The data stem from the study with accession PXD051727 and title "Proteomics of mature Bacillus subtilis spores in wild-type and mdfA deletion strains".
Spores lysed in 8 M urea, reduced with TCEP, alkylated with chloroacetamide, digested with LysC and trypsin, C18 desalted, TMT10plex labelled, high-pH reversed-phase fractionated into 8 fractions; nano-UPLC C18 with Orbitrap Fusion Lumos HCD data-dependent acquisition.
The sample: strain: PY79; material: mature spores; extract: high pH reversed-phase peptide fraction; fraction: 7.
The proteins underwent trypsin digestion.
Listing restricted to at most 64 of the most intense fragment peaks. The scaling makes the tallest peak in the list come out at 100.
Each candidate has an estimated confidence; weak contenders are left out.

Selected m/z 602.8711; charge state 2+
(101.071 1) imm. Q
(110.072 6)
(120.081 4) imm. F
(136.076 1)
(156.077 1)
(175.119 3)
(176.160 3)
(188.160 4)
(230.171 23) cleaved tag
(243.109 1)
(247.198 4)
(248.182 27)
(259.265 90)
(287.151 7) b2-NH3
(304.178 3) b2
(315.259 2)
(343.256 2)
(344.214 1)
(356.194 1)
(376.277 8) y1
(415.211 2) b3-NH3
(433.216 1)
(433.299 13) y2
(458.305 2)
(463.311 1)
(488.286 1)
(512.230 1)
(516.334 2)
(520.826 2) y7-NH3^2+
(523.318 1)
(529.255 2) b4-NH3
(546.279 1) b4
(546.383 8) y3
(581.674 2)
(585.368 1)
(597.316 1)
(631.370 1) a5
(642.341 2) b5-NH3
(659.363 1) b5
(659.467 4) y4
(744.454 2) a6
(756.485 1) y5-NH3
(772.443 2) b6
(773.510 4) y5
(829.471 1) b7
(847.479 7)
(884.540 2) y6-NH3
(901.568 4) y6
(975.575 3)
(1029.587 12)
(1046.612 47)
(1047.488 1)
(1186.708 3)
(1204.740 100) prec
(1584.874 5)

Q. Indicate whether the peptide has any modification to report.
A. Yes. On the peptide: a TMT 6/10/11-plex tag on K8.

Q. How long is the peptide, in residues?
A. 8 residues.

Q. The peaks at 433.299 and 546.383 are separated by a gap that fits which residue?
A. The gap equals 113.084 and corresponds to leucine or isoleucine (L/I), which has a residue mass of 113.084.

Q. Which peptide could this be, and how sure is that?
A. {"FRQNLLGK[+229.1629]": "99%"}

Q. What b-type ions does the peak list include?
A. b2, b4, b5, b6 and b7.

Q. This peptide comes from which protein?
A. DNA-directed RNA polymerase subunit beta' (rpoC, P37871), residues 327 to 334.

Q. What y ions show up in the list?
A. y1, y2, y3, y4, y5 and y6.

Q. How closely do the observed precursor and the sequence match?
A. The computed m/z is 602.8718; the error is therefore -1.2 ppm.